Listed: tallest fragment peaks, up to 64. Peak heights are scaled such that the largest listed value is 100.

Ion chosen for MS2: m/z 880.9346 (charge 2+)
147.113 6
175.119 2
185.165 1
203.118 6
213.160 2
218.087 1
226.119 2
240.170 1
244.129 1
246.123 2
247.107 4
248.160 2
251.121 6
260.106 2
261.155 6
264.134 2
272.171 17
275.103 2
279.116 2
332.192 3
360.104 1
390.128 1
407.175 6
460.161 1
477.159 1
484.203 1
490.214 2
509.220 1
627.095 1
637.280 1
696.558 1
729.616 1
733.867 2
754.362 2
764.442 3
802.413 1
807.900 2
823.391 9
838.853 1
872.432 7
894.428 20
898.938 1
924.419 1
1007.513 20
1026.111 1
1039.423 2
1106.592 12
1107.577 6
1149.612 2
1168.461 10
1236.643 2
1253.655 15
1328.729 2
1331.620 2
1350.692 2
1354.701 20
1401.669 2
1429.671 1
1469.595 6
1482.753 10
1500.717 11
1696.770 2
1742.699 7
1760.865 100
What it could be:
1. FMQTFVLAPEGSVANK and a sodium ion in place of a proton (+21.982 Da), position not fixed by the fragments 90%
Protein: Ras GTPase-activating protein-binding protein 1 (G3bp1, P97855)
Residues: 108-123
Species: Mus musculus
Observed mass: 1759.855 Da
Labelled peaks:
* 147.113 = y1
* 261.155 = y2
* 332.192 = y3
* 823.391 = y8
* 894.428 = y9
* 1007.513 = y10
* 1253.655 = y12
* 1354.701 = y13
* 1482.753 = y14
* 279.116 = b2
* 407.175 = b3
* 754.362 = b6
* 1429.671 = b13
* 1500.717 = b14
* 244.129 = y2-NH3
* 490.214 = b4-H2O
* 637.280 = b5-H2O
* 251.121 = a2
* 1760.865 = p
* 185.165 = internal VL-CO
* 213.160 = internal VL
* 260.106 = internal MQ

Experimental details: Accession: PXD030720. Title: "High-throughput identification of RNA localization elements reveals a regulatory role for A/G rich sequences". The biological source of the sample is Mus musculus. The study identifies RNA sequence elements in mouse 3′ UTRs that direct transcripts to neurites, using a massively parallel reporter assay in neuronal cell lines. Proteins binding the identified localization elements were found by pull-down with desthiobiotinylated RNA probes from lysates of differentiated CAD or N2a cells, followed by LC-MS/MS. The sample: material: RNA pull-down eluate from differentiated neuronal cell lysate; extract: desthiobiotinylated RNA affinity purification. Digestion protease: trypsin. Instrument of acquisition: Q Exactive HF. The software merged each recognised isotope cluster into one peak at charge 1.